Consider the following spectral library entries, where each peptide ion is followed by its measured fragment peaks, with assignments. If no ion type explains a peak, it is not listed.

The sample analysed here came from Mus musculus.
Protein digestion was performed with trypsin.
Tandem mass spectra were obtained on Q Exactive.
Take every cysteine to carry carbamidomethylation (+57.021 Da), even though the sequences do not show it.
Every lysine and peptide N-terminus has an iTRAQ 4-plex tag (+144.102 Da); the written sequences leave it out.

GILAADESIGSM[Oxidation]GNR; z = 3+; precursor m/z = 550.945
102.055 / 0.097 imm. E
145.108 / 0.423 tag ion
158.093 / 0.092 y(1)-NH3
175.119 / 0.413 y(1)
202.130 / 0.094 b(1)
287.220 / 0.112 a(2)
315.215 / 0.300 b(2)
346.183 / 0.118 y(3)
400.304 / 0.155 a(3)
428.299 / 0.472 b(3)
499.336 / 0.608 b(4)
516.253 / 0.139 y(5)-CH4SO
570.374 / 0.304 b(5)
573.274 / 1.000 y(6)-CH4SO
580.252 / 0.095 y(5)
637.272 / 0.556 y(6)
685.400 / 0.578 b(6)
773.389 / 0.140 y(8)-CH4SO
814.444 / 0.189 b(7)
883.465 / 0.219 b(8)-H2O
901.478 / 0.100 b(8)
Chance of being right: 99%

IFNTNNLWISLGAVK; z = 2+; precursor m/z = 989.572
120.081 / 0.162 imm. F
145.109 / 0.582 tag ion
159.091 / 0.214 imm. W
230.198 / 0.171 a(1)
258.143 / 0.074 int. SLG
258.193 / 0.400 b(1)
291.214 / 1.000 y(1)
329.182 / 0.067 int. SLGA
330.140 / 0.111 int. NTN
390.283 / 0.377 y(2)
461.320 / 0.211 y(3)
518.342 / 0.481 y(4)
519.304 / 0.222 b(3)
631.427 / 0.226 y(5)
718.457 / 0.380 y(6)
734.396 / 0.112 b(5)
831.414 / 0.149 b(6)-NH3
831.544 / 0.194 y(7)
848.437 / 0.421 b(6)
944.494 / 0.099 b(7)-NH3
961.525 / 0.236 b(7)
1017.625 / 0.088 y(8)
1130.711 / 0.078 y(9)
Chance of being right: 99%